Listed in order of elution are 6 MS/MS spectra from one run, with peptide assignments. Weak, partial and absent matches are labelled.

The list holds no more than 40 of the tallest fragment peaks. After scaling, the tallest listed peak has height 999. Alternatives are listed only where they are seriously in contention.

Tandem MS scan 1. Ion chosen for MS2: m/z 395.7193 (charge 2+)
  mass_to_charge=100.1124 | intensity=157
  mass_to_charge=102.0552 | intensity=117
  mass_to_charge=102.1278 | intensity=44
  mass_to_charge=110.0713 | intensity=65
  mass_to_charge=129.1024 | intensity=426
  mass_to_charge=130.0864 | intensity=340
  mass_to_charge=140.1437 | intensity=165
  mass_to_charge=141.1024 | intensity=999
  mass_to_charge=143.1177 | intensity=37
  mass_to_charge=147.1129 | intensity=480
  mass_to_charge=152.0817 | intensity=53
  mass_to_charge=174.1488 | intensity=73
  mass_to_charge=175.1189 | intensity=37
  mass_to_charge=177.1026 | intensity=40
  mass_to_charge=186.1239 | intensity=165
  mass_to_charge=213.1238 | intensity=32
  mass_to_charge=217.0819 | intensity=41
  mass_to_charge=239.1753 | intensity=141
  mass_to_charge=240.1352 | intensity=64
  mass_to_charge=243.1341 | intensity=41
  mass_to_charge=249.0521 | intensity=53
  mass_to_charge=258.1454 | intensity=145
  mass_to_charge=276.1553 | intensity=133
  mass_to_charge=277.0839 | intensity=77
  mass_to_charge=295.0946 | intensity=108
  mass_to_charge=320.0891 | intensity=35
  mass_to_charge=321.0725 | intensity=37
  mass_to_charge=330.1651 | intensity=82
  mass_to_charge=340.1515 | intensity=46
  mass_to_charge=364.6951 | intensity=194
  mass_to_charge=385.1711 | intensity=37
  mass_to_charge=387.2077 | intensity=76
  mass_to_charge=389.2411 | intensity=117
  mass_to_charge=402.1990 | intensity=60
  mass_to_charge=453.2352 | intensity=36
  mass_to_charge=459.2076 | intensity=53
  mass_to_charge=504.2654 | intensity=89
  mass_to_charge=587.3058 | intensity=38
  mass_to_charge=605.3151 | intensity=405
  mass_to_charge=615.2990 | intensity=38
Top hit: none found
Precursor neutral mass: 789.424 Da

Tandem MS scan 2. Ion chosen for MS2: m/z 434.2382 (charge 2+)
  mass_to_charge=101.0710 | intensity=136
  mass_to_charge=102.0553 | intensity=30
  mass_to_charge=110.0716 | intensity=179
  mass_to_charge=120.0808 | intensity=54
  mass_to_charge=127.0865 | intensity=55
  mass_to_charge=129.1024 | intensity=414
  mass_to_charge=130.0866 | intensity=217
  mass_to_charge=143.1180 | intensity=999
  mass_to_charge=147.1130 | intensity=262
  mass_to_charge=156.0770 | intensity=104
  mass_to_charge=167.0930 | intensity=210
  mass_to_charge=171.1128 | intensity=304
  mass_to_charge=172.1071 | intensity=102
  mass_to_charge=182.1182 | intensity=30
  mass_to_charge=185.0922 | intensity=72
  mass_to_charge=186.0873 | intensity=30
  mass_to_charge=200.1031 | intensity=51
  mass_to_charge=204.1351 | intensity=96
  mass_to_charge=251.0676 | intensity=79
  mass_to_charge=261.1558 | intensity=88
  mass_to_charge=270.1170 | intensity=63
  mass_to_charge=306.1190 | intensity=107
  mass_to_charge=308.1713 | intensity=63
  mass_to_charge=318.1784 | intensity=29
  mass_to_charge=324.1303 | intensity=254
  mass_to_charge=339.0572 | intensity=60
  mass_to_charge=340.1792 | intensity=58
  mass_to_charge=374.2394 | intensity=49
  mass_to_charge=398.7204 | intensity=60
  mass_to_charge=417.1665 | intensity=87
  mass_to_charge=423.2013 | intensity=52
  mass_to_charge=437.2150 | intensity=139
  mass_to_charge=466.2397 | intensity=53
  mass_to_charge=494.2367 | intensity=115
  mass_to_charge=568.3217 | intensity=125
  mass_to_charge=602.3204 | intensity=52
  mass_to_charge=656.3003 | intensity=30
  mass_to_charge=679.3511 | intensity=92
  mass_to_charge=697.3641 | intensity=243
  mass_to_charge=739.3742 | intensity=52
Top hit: AVEH[Carbamidomethyl]INK [0.75]
Precursor neutral mass: 866.462 Da
Peak assignments:
  mass_to_charge=101.0710 | intensity=136 | ion=?
  mass_to_charge=102.0553 | intensity=30 | ion=immonium E
  mass_to_charge=110.0716 | intensity=179 | ion=immonium H
  mass_to_charge=120.0808 | intensity=54 | ion=?
  mass_to_charge=127.0865 | intensity=55 | ion=?
  mass_to_charge=129.1024 | intensity=414 | ion=y1-H2O
  mass_to_charge=130.0866 | intensity=217 | ion=y1-NH3
  mass_to_charge=143.1180 | intensity=999 | ion=a2
  mass_to_charge=147.1130 | intensity=262 | ion=y1
  mass_to_charge=156.0770 | intensity=104 | ion=?
  mass_to_charge=167.0930 | intensity=210 | ion=?
  mass_to_charge=171.1128 | intensity=304 | ion=b2
  mass_to_charge=172.1071 | intensity=102 | ion=?
  mass_to_charge=182.1182 | intensity=30 | ion=?
  mass_to_charge=185.0922 | intensity=72 | ion=?
  mass_to_charge=186.0873 | intensity=30 | ion=?
  mass_to_charge=200.1031 | intensity=51 | ion=?
  mass_to_charge=204.1351 | intensity=96 | ion=?
  mass_to_charge=251.0676 | intensity=79 | ion=?
  mass_to_charge=261.1558 | intensity=88 | ion=y2
  mass_to_charge=270.1170 | intensity=63 | ion=?
  mass_to_charge=306.1190 | intensity=107 | ion=internal EH[Carbamidomethyl]-H2O
  mass_to_charge=308.1713 | intensity=63 | ion=internal H[Carbamidomethyl]I
  mass_to_charge=318.1784 | intensity=29 | ion=?
  mass_to_charge=324.1303 | intensity=254 | ion=internal EH[Carbamidomethyl]
  mass_to_charge=339.0572 | intensity=60 | ion=?
  mass_to_charge=340.1792 | intensity=58 | ion=y5-H2O(2+)
  mass_to_charge=374.2394 | intensity=49 | ion=y3
  mass_to_charge=398.7204 | intensity=60 | ion=y6(2+)
  mass_to_charge=417.1665 | intensity=87 | ion=?
  mass_to_charge=423.2013 | intensity=52 | ion=internal VEH[Carbamidomethyl]
  mass_to_charge=437.2150 | intensity=139 | ion=internal EH[Carbamidomethyl]I
  mass_to_charge=466.2397 | intensity=53 | ion=a4
  mass_to_charge=494.2367 | intensity=115 | ion=b4
  mass_to_charge=568.3217 | intensity=125 | ion=y4
  mass_to_charge=602.3204 | intensity=52 | ion=?
  mass_to_charge=656.3003 | intensity=30 | ion=?
  mass_to_charge=679.3511 | intensity=92 | ion=y5-H2O
  mass_to_charge=697.3641 | intensity=243 | ion=y5
  mass_to_charge=739.3742 | intensity=52 | ion=?

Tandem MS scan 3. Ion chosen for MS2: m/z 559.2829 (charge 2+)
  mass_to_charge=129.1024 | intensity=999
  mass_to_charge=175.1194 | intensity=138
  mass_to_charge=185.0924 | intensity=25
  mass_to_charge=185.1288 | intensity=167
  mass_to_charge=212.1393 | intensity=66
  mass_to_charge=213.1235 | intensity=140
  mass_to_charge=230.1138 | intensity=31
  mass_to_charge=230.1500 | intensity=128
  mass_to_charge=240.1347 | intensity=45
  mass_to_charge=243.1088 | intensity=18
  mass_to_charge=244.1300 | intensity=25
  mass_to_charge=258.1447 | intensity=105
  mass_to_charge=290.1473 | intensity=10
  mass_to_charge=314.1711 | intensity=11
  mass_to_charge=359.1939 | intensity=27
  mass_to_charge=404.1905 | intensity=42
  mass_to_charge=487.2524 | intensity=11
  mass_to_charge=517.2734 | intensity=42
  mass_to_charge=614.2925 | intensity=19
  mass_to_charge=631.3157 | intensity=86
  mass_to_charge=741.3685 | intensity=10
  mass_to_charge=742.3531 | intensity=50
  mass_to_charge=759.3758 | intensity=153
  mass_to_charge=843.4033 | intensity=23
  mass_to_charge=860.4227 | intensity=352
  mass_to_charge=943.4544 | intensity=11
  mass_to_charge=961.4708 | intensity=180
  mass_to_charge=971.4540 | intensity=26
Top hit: [Carbamidomethyl]-SLTQNSAPSR [0.70]
Precursor neutral mass: 1116.551 Da
Peak assignments:
  mass_to_charge=129.1024 | intensity=999 | ion=?
  mass_to_charge=175.1194 | intensity=138 | ion=y1
  mass_to_charge=185.0924 | intensity=25 | ion=internal PS
  mass_to_charge=185.1288 | intensity=167 | ion=?
  mass_to_charge=212.1393 | intensity=66 | ion=?
  mass_to_charge=213.1235 | intensity=140 | ion=?
  mass_to_charge=230.1138 | intensity=31 | ion=internal TQ
  mass_to_charge=230.1500 | intensity=128 | ion=a2
  mass_to_charge=240.1347 | intensity=45 | ion=b2-H2O
  mass_to_charge=243.1088 | intensity=18 | ion=internal QN
  mass_to_charge=244.1300 | intensity=25 | ion=?
  mass_to_charge=258.1447 | intensity=105 | ion=b2
  mass_to_charge=290.1473 | intensity=10 | ion=?
  mass_to_charge=314.1711 | intensity=11 | ion=?
  mass_to_charge=359.1939 | intensity=27 | ion=b3
  mass_to_charge=404.1905 | intensity=42 | ion=?
  mass_to_charge=487.2524 | intensity=11 | ion=b4
  mass_to_charge=517.2734 | intensity=42 | ion=y5
  mass_to_charge=614.2925 | intensity=19 | ion=y6-NH3
  mass_to_charge=631.3157 | intensity=86 | ion=y6
  mass_to_charge=741.3685 | intensity=10 | ion=y7-H2O
  mass_to_charge=742.3531 | intensity=50 | ion=y7-NH3
  mass_to_charge=759.3758 | intensity=153 | ion=?
  mass_to_charge=843.4033 | intensity=23 | ion=y8-NH3
  mass_to_charge=860.4227 | intensity=352 | ion=y8
  mass_to_charge=943.4544 | intensity=11 | ion=b9
  mass_to_charge=961.4708 | intensity=180 | ion=?
  mass_to_charge=971.4540 | intensity=26 | ion=?

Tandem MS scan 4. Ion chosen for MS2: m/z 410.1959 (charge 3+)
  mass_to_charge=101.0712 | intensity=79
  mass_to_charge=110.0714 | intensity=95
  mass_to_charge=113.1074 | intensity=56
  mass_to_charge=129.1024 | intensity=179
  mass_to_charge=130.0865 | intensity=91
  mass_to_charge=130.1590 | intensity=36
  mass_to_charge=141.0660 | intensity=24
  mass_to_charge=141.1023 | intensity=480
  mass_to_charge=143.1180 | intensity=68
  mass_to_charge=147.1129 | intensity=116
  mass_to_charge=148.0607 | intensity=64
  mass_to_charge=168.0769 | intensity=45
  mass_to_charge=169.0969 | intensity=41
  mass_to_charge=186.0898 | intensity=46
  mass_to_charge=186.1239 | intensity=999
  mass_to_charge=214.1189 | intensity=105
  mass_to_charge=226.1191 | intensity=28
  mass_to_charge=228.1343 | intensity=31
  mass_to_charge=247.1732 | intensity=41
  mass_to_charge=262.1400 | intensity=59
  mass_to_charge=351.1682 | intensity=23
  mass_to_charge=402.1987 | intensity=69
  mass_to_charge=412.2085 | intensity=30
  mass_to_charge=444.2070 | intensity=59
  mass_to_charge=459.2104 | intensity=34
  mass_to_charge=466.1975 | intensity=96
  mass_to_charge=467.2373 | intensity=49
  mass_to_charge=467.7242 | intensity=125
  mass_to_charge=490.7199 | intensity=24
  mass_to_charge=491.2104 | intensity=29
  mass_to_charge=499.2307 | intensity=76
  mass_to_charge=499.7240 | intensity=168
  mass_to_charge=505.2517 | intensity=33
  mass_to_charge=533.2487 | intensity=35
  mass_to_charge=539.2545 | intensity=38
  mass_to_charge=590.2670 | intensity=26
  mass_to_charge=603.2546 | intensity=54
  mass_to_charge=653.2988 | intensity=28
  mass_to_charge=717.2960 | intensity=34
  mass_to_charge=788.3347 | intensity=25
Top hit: [Carbamidomethyl]-GVQGLNHGM[Oxidation]DK [0.70]
Precursor neutral mass: 1227.566 Da
Peak assignments:
  mass_to_charge=101.0712 | intensity=79 | ion=immonium Q
  mass_to_charge=110.0714 | intensity=95 | ion=immonium H
  mass_to_charge=113.1074 | intensity=56 | ion=?
  mass_to_charge=129.1024 | intensity=179 | ion=y1-H2O
  mass_to_charge=130.0865 | intensity=91 | ion=y1-NH3
  mass_to_charge=130.1590 | intensity=36 | ion=?
  mass_to_charge=141.0660 | intensity=24 | ion=?
  mass_to_charge=141.1023 | intensity=480 | ion=?
  mass_to_charge=143.1180 | intensity=68 | ion=?
  mass_to_charge=147.1129 | intensity=116 | ion=y1
  mass_to_charge=148.0607 | intensity=64 | ion=?
  mass_to_charge=168.0769 | intensity=45 | ion=?
  mass_to_charge=169.0969 | intensity=41 | ion=?
  mass_to_charge=186.0898 | intensity=46 | ion=?
  mass_to_charge=186.1239 | intensity=999 | ion=a2
  mass_to_charge=214.1189 | intensity=105 | ion=b2
  mass_to_charge=226.1191 | intensity=28 | ion=?
  mass_to_charge=228.1343 | intensity=31 | ion=internal VQ
  mass_to_charge=247.1732 | intensity=41 | ion=?
  mass_to_charge=262.1400 | intensity=59 | ion=y2
  mass_to_charge=351.1682 | intensity=23 | ion=?
  mass_to_charge=402.1987 | intensity=69 | ion=y4-CH4SO
  mass_to_charge=412.2085 | intensity=30 | ion=y8-CH4SO(2+)
  mass_to_charge=444.2070 | intensity=59 | ion=y8(2+)
  mass_to_charge=459.2104 | intensity=34 | ion=?
  mass_to_charge=466.1975 | intensity=96 | ion=y4
  mass_to_charge=467.2373 | intensity=49 | ion=?
  mass_to_charge=467.7242 | intensity=125 | ion=?
  mass_to_charge=490.7199 | intensity=24 | ion=?
  mass_to_charge=491.2104 | intensity=29 | ion=?
  mass_to_charge=499.2307 | intensity=76 | ion=y9-H2O(2+)
  mass_to_charge=499.7240 | intensity=168 | ion=y9-NH3(2+)
  mass_to_charge=505.2517 | intensity=33 | ion=?
  mass_to_charge=533.2487 | intensity=35 | ion=?
  mass_to_charge=539.2545 | intensity=38 | ion=y5-CH4SO
  mass_to_charge=590.2670 | intensity=26 | ion=?
  mass_to_charge=603.2546 | intensity=54 | ion=y5
  mass_to_charge=653.2988 | intensity=28 | ion=y6-CH4SO
  mass_to_charge=717.2960 | intensity=34 | ion=y6
  mass_to_charge=788.3347 | intensity=25 | ion=?

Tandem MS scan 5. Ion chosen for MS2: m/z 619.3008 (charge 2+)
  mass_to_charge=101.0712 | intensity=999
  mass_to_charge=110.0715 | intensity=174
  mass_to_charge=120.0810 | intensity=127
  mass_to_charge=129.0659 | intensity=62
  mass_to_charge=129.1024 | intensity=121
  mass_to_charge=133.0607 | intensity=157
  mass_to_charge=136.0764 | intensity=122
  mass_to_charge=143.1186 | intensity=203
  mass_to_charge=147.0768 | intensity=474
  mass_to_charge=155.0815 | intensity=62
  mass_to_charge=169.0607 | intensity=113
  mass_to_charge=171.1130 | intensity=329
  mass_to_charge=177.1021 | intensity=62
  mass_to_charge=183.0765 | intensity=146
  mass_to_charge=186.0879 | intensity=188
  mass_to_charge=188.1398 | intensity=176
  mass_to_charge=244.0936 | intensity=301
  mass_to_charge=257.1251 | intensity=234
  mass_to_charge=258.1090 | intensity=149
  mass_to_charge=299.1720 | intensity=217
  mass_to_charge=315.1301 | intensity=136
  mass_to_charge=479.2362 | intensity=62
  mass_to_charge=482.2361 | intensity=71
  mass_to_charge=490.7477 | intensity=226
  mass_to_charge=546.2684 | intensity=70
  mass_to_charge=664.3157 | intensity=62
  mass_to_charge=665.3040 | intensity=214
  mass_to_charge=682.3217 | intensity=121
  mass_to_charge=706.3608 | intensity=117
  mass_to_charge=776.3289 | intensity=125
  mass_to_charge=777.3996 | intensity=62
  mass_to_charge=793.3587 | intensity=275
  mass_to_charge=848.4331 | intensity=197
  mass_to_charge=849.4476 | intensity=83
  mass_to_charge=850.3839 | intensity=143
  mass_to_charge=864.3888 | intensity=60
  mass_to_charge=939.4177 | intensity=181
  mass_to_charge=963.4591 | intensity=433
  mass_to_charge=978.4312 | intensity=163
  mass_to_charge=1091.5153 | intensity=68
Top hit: LGQGVNHAADQAG [0.99]
PTMs: none; Chemical formula: C50H80N18O19; Calculated mass: 1236.5847 Da; Matched intensity: 58%; Precursor neutral mass: 1236.587 Da; Termini: one end was not made by the enzyme
Peak assignments:
  mass_to_charge=101.0712 | intensity=999 | ion=immonium Q
  mass_to_charge=110.0715 | intensity=174 | ion=immonium H
  mass_to_charge=120.0810 | intensity=127 | ion=?
  mass_to_charge=129.0659 | intensity=62 | ion=y2-H2O
  mass_to_charge=129.1024 | intensity=121 | ion=?
  mass_to_charge=133.0607 | intensity=157 | ion=?
  mass_to_charge=136.0764 | intensity=122 | ion=?
  mass_to_charge=143.1186 | intensity=203 | ion=a2
  mass_to_charge=147.0768 | intensity=474 | ion=y2
  mass_to_charge=155.0815 | intensity=62 | ion=?
  mass_to_charge=169.0607 | intensity=113 | ion=?
  mass_to_charge=171.1130 | intensity=329 | ion=b2
  mass_to_charge=177.1021 | intensity=62 | ion=?
  mass_to_charge=183.0765 | intensity=146 | ion=?
  mass_to_charge=186.0879 | intensity=188 | ion=?
  mass_to_charge=188.1398 | intensity=176 | ion=?
  mass_to_charge=244.0936 | intensity=301 | ion=?
  mass_to_charge=257.1251 | intensity=234 | ion=y3-H2O
  mass_to_charge=258.1090 | intensity=149 | ion=y3-NH3
  mass_to_charge=299.1720 | intensity=217 | ion=b3
  mass_to_charge=315.1301 | intensity=136 | ion=internal ADQ
  mass_to_charge=479.2362 | intensity=62 | ion=?
  mass_to_charge=482.2361 | intensity=71 | ion=b10(2+)
  mass_to_charge=490.7477 | intensity=226 | ion=?
  mass_to_charge=546.2684 | intensity=70 | ion=b11(2+)
  mass_to_charge=664.3157 | intensity=62 | ion=?
  mass_to_charge=665.3040 | intensity=214 | ion=?
  mass_to_charge=682.3217 | intensity=121 | ion=?
  mass_to_charge=706.3608 | intensity=117 | ion=b7
  mass_to_charge=776.3289 | intensity=125 | ion=?
  mass_to_charge=777.3996 | intensity=62 | ion=b8
  mass_to_charge=793.3587 | intensity=275 | ion=?
  mass_to_charge=848.4331 | intensity=197 | ion=b9
  mass_to_charge=849.4476 | intensity=83 | ion=?
  mass_to_charge=850.3839 | intensity=143 | ion=?
  mass_to_charge=864.3888 | intensity=60 | ion=y9-H2O
  mass_to_charge=939.4177 | intensity=181 | ion=y10
  mass_to_charge=963.4591 | intensity=433 | ion=b10
  mass_to_charge=978.4312 | intensity=163 | ion=?
  mass_to_charge=1091.5153 | intensity=68 | ion=b11

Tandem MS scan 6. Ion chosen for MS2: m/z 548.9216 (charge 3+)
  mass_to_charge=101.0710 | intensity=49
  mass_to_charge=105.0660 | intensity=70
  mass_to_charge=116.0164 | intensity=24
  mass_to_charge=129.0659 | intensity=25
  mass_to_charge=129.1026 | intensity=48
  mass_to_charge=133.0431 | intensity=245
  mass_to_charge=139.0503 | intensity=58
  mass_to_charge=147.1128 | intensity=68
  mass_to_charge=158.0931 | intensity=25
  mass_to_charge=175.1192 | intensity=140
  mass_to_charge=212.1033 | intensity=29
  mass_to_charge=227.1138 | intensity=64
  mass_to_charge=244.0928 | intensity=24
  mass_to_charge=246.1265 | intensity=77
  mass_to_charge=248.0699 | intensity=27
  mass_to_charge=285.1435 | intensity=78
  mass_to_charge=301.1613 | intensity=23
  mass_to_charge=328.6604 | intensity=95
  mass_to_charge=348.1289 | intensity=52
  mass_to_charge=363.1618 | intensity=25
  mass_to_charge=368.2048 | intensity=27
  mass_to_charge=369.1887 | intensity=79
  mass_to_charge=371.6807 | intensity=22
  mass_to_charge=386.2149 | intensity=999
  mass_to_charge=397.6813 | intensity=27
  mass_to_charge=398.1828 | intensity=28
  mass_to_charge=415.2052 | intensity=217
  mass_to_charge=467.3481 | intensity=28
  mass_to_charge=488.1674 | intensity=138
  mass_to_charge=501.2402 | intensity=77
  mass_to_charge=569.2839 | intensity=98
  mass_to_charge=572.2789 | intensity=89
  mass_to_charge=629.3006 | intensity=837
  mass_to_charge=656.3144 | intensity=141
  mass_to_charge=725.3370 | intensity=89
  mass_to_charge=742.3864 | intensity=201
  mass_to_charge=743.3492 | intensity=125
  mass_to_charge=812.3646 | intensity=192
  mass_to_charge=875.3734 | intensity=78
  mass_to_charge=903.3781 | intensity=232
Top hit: [Carbamidomethyl]-SRNPGSSC[Carbamidomethyl]IGADPNR [0.75]
Precursor neutral mass: 1643.743 Da
Peak assignments:
  mass_to_charge=101.0710 | intensity=49 | ion=internal GA-CO
  mass_to_charge=105.0660 | intensity=70 | ion=?
  mass_to_charge=116.0164 | intensity=24 | ion=?
  mass_to_charge=129.0659 | intensity=25 | ion=internal GA
  mass_to_charge=129.1026 | intensity=48 | ion=?
  mass_to_charge=133.0431 | intensity=245 | ion=immonium C(cam)
  mass_to_charge=139.0503 | intensity=58 | ion=?
  mass_to_charge=147.1128 | intensity=68 | ion=?
  mass_to_charge=158.0931 | intensity=25 | ion=y1-NH3
  mass_to_charge=175.1192 | intensity=140 | ion=y1
  mass_to_charge=212.1033 | intensity=29 | ion=internal NP
  mass_to_charge=227.1138 | intensity=64 | ion=?
  mass_to_charge=244.0928 | intensity=24 | ion=internal GAD
  mass_to_charge=246.1265 | intensity=77 | ion=?
  mass_to_charge=248.0699 | intensity=27 | ion=internal SC[Carbamidomethyl]
  mass_to_charge=285.1435 | intensity=78 | ion=b5(2+)
  mass_to_charge=301.1613 | intensity=23 | ion=b2
  mass_to_charge=328.6604 | intensity=95 | ion=b6(2+)
  mass_to_charge=348.1289 | intensity=52 | ion=?
  mass_to_charge=363.1618 | intensity=25 | ion=?
  mass_to_charge=368.2048 | intensity=27 | ion=y3-H2O
  mass_to_charge=369.1887 | intensity=79 | ion=y3-NH3
  mass_to_charge=371.6807 | intensity=22 | ion=?
  mass_to_charge=386.2149 | intensity=999 | ion=y3
  mass_to_charge=397.6813 | intensity=27 | ion=?
  mass_to_charge=398.1828 | intensity=28 | ion=b3-NH3
  mass_to_charge=415.2052 | intensity=217 | ion=b3
  mass_to_charge=467.3481 | intensity=28 | ion=?
  mass_to_charge=488.1674 | intensity=138 | ion=?
  mass_to_charge=501.2402 | intensity=77 | ion=y4
  mass_to_charge=569.2839 | intensity=98 | ion=b5
  mass_to_charge=572.2789 | intensity=89 | ion=y5
  mass_to_charge=629.3006 | intensity=837 | ion=y6
  mass_to_charge=656.3144 | intensity=141 | ion=b6
  mass_to_charge=725.3370 | intensity=89 | ion=b7-H2O
  mass_to_charge=742.3864 | intensity=201 | ion=y7
  mass_to_charge=743.3492 | intensity=125 | ion=b7
  mass_to_charge=812.3646 | intensity=192 | ion=?
  mass_to_charge=875.3734 | intensity=78 | ion=?
  mass_to_charge=903.3781 | intensity=232 | ion=b8

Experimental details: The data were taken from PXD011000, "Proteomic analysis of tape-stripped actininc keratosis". Sampled organism(s): Homo sapiens. The sample: material: skin stratum corneum (tape strip); clinical group: actinic keratosis lesion. Digestion was done with trypsin. The instrument was Q Exactive, and the fragmentation method was HCD.